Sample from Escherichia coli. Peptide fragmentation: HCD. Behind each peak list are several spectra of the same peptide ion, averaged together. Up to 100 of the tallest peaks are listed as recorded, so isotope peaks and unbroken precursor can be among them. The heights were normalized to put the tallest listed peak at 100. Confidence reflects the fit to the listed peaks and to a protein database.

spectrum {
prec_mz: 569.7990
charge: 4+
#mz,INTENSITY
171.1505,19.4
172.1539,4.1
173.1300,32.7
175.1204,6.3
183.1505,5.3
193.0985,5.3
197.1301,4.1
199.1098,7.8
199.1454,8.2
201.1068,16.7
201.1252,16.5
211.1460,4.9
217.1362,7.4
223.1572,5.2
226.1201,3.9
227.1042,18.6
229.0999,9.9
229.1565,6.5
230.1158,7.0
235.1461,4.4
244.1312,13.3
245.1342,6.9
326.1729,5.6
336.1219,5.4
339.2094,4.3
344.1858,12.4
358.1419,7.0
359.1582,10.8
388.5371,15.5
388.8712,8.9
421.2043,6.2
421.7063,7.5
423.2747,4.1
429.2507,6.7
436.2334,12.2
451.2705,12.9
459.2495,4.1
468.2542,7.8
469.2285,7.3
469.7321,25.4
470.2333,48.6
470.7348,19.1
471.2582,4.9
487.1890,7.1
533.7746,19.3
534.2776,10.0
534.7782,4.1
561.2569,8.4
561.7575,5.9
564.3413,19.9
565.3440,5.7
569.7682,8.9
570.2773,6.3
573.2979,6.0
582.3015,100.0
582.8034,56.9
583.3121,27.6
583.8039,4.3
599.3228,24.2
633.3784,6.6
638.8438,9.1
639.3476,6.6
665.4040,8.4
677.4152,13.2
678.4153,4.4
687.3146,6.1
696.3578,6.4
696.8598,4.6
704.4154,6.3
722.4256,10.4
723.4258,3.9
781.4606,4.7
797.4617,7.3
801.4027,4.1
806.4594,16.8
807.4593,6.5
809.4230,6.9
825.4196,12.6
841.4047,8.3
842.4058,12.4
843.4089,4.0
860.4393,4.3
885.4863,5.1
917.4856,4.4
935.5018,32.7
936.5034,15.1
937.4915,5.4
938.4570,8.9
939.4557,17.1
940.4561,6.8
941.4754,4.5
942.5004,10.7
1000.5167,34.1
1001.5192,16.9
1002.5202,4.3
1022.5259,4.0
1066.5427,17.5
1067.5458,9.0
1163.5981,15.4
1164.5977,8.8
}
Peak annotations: y1 +R (175.12) | y3 +NF (436.23) | y5 +LK (677.42) | y5++ (339.21) | y6 +E (806.46) | y7 +E (935.50) | y7++ (468.25) | y8 +M (1066.54) | y8++ (533.77) | y9 +P (1163.60) | y9++ (582.30) | y9+++ (388.54) | y10++ +L (638.84) | y11++ +D (696.36) | b2 +SL (201.13) | b4 +LH (451.27) | b6 +LT (665.40) | b7 +G (722.43) | b8 +Y (885.49) | b9 +D (1000.52) | y7-H2O (917.49) | y7-H2O++ (459.25) | y9-H2O++ (573.30) | b4-H2O++ (217.14) | b7-H2O (704.42) | a2 (173.13) | a4 (423.27) | LP-CO internal (183.15) | PM-CO internal (201.11) | LP internal (211.15) | PM internal (229.10) | DLP internal (326.17) | GYD internal (336.12) | PME internal (358.14) | PMEE internal (487.19) | y9+++ M+1 (388.87) | y8++ M+1 (534.28) | y8++ M+2 (534.78) | y9++ M+1 (582.80) | y9++ M+2 (583.31) | y9++ M+3 (583.80) | y10++ M+1 (639.35) | y5 M+1 (678.42) | y11++ M+1 (696.86) | b7 M+1 (723.43) | y6 M+1 (807.46) | y7 M+1 (936.50) | y7 M+2 (937.49) | b9 M+1 (1001.52) | b9 M+2 (1002.52) | y8 M+1 (1067.55) | y9 M+1 (1164.60)
ID: SLLHLTGYDLPMEELKNFR, 99%
Modifications: none; Calculated mass: 2275.1671 Da; Bond coverage: 13 of 18; Order not shown by the fragments: S1-L2, L3-H4, L5-T6, L15-K16, N17-F18